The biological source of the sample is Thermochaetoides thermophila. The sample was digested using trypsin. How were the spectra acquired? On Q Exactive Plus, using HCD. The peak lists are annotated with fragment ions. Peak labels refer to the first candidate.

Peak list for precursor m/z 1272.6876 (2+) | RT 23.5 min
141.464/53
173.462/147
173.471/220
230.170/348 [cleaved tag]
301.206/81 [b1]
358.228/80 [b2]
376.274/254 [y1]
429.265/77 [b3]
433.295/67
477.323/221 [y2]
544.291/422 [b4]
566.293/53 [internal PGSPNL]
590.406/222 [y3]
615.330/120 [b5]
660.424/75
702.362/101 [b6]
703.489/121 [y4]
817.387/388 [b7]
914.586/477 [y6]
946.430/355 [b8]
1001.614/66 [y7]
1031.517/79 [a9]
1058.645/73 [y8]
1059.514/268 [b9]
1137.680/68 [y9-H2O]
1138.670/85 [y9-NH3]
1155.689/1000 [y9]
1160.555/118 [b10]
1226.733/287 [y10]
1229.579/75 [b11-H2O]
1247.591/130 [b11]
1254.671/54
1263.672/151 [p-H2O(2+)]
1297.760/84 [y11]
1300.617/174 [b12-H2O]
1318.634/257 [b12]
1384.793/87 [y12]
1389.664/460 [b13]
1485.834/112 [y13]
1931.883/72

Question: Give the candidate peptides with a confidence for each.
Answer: [+229.1629]-AGADASDEITSAAPGSPNLLTK[+229.1629]
Confidence in the match: highly likely, 90%
Other possibilities: n/a

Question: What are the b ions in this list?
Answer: b1, b2, b3, b4, b5, b6, b7, b8, b9, b10, b11, b12 and b13.

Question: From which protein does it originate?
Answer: Uncharacterized protein (CTHT_0053670, G0SBI2, Chaetomium thermophilum), residues 88 to 109.